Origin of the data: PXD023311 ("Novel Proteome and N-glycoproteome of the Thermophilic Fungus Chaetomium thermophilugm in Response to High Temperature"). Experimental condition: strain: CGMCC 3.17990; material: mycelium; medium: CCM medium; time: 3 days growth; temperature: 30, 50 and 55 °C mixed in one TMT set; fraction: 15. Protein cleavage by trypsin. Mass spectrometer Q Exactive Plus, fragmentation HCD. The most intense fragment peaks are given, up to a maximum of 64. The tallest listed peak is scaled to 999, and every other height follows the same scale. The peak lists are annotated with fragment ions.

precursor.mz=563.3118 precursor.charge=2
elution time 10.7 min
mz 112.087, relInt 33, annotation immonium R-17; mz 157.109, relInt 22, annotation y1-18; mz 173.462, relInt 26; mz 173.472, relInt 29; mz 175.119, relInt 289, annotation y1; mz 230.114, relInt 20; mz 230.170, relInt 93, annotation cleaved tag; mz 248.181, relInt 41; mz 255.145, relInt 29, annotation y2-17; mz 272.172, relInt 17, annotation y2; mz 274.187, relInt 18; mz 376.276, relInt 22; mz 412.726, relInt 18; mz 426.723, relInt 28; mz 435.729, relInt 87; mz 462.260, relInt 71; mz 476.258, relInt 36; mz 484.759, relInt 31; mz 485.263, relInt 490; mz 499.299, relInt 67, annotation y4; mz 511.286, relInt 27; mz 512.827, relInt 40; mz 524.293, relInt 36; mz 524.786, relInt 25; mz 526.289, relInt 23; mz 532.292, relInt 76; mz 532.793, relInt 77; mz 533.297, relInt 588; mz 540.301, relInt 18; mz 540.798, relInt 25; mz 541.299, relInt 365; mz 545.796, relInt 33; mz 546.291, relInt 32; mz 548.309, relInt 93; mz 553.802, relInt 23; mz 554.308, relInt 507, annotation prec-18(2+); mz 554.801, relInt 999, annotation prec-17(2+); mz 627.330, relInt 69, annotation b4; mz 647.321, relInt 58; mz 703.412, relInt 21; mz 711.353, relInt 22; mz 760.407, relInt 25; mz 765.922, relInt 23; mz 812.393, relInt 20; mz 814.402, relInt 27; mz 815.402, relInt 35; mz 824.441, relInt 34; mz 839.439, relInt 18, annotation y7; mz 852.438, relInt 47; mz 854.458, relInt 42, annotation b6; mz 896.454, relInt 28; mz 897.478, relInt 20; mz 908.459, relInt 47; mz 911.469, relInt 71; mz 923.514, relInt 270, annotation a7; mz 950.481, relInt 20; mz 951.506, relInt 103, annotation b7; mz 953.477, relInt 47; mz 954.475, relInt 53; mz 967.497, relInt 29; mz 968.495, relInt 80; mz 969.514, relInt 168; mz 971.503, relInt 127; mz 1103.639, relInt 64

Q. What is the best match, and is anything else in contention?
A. [+229.1629]-GPQDLNPR [90%]

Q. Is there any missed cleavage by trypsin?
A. Zero missed sites.

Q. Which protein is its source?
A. Serine-threonine protein kinase-like protein (CTHT_0071600, G0SFP5, Chaetomium thermophilum), residues 335 to 342.